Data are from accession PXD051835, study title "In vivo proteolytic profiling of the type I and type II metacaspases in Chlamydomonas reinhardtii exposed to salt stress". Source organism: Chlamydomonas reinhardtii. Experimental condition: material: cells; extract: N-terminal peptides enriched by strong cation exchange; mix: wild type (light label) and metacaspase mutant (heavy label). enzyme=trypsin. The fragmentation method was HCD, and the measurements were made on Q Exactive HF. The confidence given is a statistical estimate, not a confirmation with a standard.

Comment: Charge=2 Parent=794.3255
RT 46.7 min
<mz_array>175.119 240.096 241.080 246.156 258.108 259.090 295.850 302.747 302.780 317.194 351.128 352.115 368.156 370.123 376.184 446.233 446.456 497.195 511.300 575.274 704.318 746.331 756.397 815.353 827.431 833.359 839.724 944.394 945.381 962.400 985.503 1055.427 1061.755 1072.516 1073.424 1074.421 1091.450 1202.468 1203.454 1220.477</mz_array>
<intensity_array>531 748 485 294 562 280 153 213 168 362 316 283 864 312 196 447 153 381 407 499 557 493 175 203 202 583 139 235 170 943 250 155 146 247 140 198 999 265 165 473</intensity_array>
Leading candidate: (pyro)-QQQEEEEEEEAAR
Assignment confidence: firm
PTMs: cyclisation to pyroglutamate on the N-terminus
Precursor error: +2.0 ppm
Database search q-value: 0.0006
From protein: Biotin-protein ligase N-terminal domain-containing protein (CHLRE_12g508852v5, A0A2K3D2Q0)
Species: Chlamydomonas reinhardtii
Observed mass: 1586.636 Da
Assignments:
* 175.12 = y1
* 240.10 = b2
* 241.08 = EE-H2O internal
* 246.16 = y2
* 258.11 = QE internal
* 259.09 = EE internal
* 317.19 = y3
* 351.13 = b3-NH3
* 368.16 = b3
* 446.23 = y4
* 497.20 = b4
* 575.27 = y5
* 704.32 = y6
* 815.35 = y7-H2O
* 833.36 = y7
* 944.39 = y8-H2O
* 945.38 = y8-NH3
* 962.40 = y8
* 1073.42 = y9-H2O
* 1074.42 = y9-NH3
* 1091.45 = y9
* 1202.47 = y10-H2O
* 1203.45 = y10-NH3
* 1220.48 = y10